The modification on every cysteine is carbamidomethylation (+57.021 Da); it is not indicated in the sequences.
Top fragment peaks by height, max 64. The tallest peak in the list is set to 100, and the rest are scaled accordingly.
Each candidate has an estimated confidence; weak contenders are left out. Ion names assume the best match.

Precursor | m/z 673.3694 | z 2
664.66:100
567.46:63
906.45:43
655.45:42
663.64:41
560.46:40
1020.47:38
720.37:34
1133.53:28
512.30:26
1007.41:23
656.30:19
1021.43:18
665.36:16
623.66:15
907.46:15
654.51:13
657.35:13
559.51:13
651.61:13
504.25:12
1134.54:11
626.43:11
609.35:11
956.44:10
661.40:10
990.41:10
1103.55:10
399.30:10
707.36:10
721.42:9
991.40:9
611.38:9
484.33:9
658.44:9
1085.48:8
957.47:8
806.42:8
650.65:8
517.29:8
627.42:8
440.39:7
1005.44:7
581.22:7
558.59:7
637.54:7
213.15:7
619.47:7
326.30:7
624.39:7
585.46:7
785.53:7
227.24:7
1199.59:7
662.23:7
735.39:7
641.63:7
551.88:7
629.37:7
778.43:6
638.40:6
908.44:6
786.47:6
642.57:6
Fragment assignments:
y(5)	560.46
y(6) +C	720.37
y(7) +W	906.45
y(8) +N	1020.47
y(9) +L	1133.53
y(9)(2+)	567.46
b(2) +VL	213.15
b(3) +L	326.30
b(4) +N	440.39
b(5) +W	626.43
b(10)	1199.59
b(5)-17	609.35
precursor-18(2+)	664.66
y(6)+i	721.42
y(7)+i	907.46
y(8)+i	1021.43
y(9)+i	1134.54
Leading candidate: VLLNWCTQIAK (prob. 0.99)
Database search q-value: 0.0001 | Observed mass: 1344.724 Da | Order not fixed by the main ion series: V1-L2, T7-A10

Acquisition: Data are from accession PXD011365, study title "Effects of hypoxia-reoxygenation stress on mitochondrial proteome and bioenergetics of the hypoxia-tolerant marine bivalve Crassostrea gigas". The sample was obtained from Magallana gigas. Conditions of this sample: material: gill mitochondria; extract: phosphoprotein-enriched mitochondrial proteins. Digestion of the proteins employed trypsin. Fragment m/z values are accurate only to about 0.5.